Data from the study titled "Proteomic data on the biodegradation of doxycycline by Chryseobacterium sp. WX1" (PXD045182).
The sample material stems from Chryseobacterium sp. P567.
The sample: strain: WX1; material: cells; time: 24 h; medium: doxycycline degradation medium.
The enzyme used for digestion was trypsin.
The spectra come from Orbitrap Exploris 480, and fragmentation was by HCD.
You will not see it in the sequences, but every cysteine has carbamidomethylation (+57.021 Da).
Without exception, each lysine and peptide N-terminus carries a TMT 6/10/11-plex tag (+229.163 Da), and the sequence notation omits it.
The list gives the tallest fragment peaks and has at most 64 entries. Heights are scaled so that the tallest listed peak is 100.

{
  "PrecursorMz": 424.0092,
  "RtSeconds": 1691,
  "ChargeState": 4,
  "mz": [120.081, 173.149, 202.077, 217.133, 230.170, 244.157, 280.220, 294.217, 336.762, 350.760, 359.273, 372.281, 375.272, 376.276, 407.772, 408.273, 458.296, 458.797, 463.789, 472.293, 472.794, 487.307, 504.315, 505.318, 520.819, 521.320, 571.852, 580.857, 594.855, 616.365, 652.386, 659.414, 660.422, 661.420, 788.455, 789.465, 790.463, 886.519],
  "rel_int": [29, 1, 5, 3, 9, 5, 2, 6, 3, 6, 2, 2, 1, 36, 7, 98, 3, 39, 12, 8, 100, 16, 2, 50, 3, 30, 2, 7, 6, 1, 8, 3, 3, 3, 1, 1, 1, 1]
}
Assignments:
- b4++, 472.794
- b3++, 408.273
- y2, 505.318
- y1, 376.276
- b5++, 521.320
- immonium F, 120.081
- y2-H2O, 487.307
- b4-H2O++, 463.789
- intact tag, 230.170
- y3, 652.386
- b6++, 594.855
- b2++, 350.760
- b1++, 294.217
- y2-H2O++, 244.157
Plausible peptides:
1. KIDEPFEK - almost certain
Modified residues: only the fixed ones
Chemical formula: C70[13C]12H132N13[15N]3O21
Theoretical neutral mass: 1692.0067 Da
Precursor mass error: +0.6 ppm
Explained intensity: 80%
Bond coverage: 7 of 7